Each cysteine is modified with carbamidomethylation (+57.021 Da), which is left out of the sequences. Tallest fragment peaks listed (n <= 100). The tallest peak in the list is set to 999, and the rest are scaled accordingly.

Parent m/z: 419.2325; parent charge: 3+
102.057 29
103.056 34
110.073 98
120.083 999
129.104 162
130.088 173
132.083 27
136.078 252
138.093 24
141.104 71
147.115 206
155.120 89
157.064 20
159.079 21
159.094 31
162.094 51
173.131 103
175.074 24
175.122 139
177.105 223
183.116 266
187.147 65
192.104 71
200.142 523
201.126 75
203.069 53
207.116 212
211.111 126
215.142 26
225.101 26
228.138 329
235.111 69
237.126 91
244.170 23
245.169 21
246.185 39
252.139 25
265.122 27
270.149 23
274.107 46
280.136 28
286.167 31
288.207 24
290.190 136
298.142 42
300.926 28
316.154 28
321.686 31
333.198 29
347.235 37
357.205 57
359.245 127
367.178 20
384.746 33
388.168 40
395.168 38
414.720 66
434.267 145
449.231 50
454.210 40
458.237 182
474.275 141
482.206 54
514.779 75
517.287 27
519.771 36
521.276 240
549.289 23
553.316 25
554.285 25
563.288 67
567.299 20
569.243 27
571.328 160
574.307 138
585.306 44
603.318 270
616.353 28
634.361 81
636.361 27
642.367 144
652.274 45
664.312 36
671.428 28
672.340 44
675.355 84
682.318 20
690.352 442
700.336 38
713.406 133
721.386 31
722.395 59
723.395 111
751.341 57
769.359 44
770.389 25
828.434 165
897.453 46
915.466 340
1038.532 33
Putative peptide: INLSDAAHSTVK, confident, 99%
Molecular formula: C53H90N16O19 | Monoisotopic mass: 1254.6568 Da | Error: +15.0 ppm | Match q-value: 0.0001 | Protein match: tRNA pseudouridine synthase B (truB, A0A2X0QRZ1) | Position in protein: 242-253 | Observed mass: 1254.676 Da | Order not fixed by the main ion series: I1-N2
What each peak is: 147.115 y1, 246.185 y2, 347.235 y3, 434.267 y4, 571.328 y5, 286.167 y5^2+, 642.367 y6, 321.686 y6^2+, 713.406 y7, 357.205 y7^2+, 828.434 y8, 414.720 y8^2+, 915.466 y9, 458.237 y9^2+, 514.779 y10^2+, 228.138 b2, 129.104 y1-H2O, 130.088 y1-NH3, 553.316 y5-H2O, 897.453 y9-H2O, 449.231 y9-H2O^2+, 563.288 y11-NH3^2+, 211.111 b2-NH3, 200.142 a2, 274.107 SDA internal, 298.142 LSD-H2O internal, 316.154 LSD internal, 367.178 AAHS internal, 110.073 imm. H

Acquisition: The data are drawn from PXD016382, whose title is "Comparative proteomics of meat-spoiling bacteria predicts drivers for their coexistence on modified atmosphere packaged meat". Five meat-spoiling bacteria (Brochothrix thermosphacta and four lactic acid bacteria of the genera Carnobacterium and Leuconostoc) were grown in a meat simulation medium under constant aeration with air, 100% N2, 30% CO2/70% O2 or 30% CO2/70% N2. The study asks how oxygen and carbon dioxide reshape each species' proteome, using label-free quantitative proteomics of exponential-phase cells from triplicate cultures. Sample details: material: bacterial cells; medium: meat simulation medium; time: exponential growth phase. Protease: trypsin. How were the spectra acquired? On Q Exactive HF-X, using HCD.